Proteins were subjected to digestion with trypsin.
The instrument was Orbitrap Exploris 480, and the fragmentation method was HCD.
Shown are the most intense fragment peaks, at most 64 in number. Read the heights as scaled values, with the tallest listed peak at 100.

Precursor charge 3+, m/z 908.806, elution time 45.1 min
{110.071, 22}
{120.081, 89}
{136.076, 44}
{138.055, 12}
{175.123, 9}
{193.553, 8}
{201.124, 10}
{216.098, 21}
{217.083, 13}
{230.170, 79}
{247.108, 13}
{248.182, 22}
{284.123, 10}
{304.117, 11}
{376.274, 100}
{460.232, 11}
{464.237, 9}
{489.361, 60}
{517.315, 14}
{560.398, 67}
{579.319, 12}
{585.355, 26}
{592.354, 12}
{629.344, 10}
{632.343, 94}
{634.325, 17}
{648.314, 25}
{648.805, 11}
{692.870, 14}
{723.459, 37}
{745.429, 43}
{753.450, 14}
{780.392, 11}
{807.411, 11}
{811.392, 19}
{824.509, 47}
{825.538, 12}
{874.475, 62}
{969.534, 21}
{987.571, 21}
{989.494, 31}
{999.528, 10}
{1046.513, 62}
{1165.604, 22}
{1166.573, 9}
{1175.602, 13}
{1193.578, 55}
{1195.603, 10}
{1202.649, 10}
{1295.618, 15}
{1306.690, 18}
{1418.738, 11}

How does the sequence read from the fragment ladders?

From precursor m/z 908.806 and charge 3+, the neutral mass comes to 2723.396 Da.

Beginning at water plus a proton (19.018), read the y ions from the C-terminus:
y1 376.274: +357.256 = K(+229.16)
y2 489.361: +113.087 = L/I
y3 560.398: +71.037 = A
y4 723.459: +163.061 = Y
y5 824.509: +101.050 = T
y6 987.571: +163.062 = Y
y8 1202.649: +215.078 = possibly N + T, or Q + S (order not shown)
y10 1418.738: +216.089 = possibly D + T, or E + S (order not shown)
Taking the last y ion from MH+ leaves 1305.67 = an open gap

b series, reading in from the N-terminus, initial value a proton (1.007):
b? 517.315: +516.308 = possibly M + R, or T + W, after taking off the terminal +229.16 (order not shown)
b? 632.343: +115.028 = D
b? 745.429: +113.086 = L/I
b? 874.475: +129.046 = E
b? 989.494: +115.019 = perhaps D
b? 1046.513: +57.019 = G
b? 1193.578: +147.065 = F

The complement of y 1418.738 lies 113.09 from b 1193.578: L/I

Together the steps give <516.308>DLE<115.019>GFL<216.089><215.078>YTYALK[+229.1629], with each open stretch written as its mass. Each L may be isoleucine.

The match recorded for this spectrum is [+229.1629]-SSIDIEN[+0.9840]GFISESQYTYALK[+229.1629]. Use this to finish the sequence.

[+229.1629]-SSI weighs 516.311, for the gap of 516.308.
N[+0.9840] weighs 115.027, for the gap of 115.019.
SE weighs 216.075, for the gap of 216.089.
SQ weighs 215.091, for the gap of 215.078.
The peptide's calculated mass is 2723.395 Da.

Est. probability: 0.99
Ions assigned: {"376.274": "y1", "489.361": "y2", "560.398": "y3", "723.459": "y4", "824.509": "y5", "987.571": "y6", "1202.649": "y8", "1418.738": "y10", "517.315": "b3", "632.343": "b4", "745.429": "b5", "874.475": "b6", "989.494": "b7", "1046.513": "b8", "1193.578": "b9", "1306.690": "b10", "1195.603": "y19-H2O++", "201.124": "internal-SI", "216.098": "internal-SQ", "217.083": "internal-SE", "120.081": "immonium F", "136.076": "immonium Y", "230.170": "intact tag"}